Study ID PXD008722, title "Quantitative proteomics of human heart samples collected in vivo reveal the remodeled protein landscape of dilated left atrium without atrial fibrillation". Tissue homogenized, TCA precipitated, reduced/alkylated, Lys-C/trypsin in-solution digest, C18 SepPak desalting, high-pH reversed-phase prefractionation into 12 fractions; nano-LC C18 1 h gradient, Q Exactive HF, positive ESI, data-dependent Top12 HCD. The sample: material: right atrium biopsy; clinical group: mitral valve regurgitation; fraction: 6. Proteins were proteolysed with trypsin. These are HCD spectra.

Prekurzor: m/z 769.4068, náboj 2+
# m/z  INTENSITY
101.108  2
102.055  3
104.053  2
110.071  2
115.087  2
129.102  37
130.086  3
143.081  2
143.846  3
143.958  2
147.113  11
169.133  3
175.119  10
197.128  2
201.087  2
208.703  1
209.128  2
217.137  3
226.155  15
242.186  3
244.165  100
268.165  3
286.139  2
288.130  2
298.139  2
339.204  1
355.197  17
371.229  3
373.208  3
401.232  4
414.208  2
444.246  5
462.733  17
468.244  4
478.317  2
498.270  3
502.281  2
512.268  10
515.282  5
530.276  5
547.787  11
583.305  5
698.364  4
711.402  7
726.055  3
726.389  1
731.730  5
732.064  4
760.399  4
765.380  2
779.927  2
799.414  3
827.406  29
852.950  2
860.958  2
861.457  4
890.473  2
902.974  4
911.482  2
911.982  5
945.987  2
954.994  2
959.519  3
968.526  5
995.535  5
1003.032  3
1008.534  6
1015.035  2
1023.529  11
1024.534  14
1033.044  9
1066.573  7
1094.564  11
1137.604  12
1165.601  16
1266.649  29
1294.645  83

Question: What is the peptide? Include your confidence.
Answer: {"MLREPAEPVAAEPK": "near certain"}

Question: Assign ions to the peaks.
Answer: 147.113: y1, 244.165: y2, 373.208: y3, 444.246: y4, 515.282: y5, 711.402: y7, 911.482: y9, 1008.534: y10, 401.232: b3, 530.276: b4, 698.364: b6, 827.406: b7, 414.208: b7^2, 462.733: b8^2, 1023.529: b9, 512.268: b9^2, 1094.564: b10, 547.787: b10^2, 1165.601: b11, 583.305: b11^2, 1294.645: b12, 129.102: y1-18, 130.086: y1-17, 226.155: y2-18, 355.197: y3-18, 217.137: a2, 502.281: a4, 799.414: a7, 995.535: a9, 1066.573: a10, 1137.604: a11, 1266.649: a12, 760.399: precursor-18^2, 115.087: int. AA-28, 143.081: int. AA, 169.133: int. PV-28, 197.128: int. PV, 201.087: int. AE, 268.165: int. PVA, 298.139: int. EPA, 339.204: int. PVAA, 468.244: int. PVAAE, 101.108: K immonium, 102.055: E immonium, 104.053: M immonium

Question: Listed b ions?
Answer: b3, b4, b6, b7, b8, b9, b10, b11 and b12.

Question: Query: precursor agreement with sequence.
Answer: Expected m/z 769.4058; deviation +1.3 ppm.

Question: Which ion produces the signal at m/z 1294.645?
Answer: m/z 1294.645 is assigned as b12, that is, the first 12 residues (MLREPAEPVAAE), charge 1+.

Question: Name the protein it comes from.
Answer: PDZ and LIM domain protein 4 (PDLIM4, P50479), residues 193 to 206.